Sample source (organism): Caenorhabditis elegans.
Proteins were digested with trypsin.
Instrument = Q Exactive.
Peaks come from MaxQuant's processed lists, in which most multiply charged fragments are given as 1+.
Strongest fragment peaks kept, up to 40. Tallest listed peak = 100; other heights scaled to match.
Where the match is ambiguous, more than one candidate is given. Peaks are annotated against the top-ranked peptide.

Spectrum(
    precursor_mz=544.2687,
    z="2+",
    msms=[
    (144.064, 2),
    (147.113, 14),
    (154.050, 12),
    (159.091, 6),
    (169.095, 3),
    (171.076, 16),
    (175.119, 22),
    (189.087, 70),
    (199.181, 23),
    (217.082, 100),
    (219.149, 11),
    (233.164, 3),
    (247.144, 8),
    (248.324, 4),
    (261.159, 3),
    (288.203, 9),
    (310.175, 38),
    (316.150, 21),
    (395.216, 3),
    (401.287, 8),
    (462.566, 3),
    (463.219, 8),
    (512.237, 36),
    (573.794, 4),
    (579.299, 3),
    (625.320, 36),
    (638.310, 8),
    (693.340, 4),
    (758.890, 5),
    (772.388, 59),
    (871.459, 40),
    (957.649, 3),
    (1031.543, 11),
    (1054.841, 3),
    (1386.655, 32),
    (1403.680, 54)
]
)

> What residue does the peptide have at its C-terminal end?
Lysine, symbol K.

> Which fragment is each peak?
y1 at 147.113, y2 at 310.175, y4 at 512.237, y5 at 625.320, y6 at 772.388, y7 at 871.459, b2 at 217.082, b3 at 316.150, b4 at 463.219, a2 at 189.087, int VF-CO at 219.149, int FI-CO at 233.164, int VF at 247.144, int FI at 261.159

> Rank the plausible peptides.
SEVFISDYK, 0.99

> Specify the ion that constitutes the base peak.
The identity of the m/z 217.082 peak is b2: the first 2 residues (SE), charge 1+.

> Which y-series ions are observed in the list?
y1, y2, y4, y5, y6 and y7.

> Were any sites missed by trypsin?
None.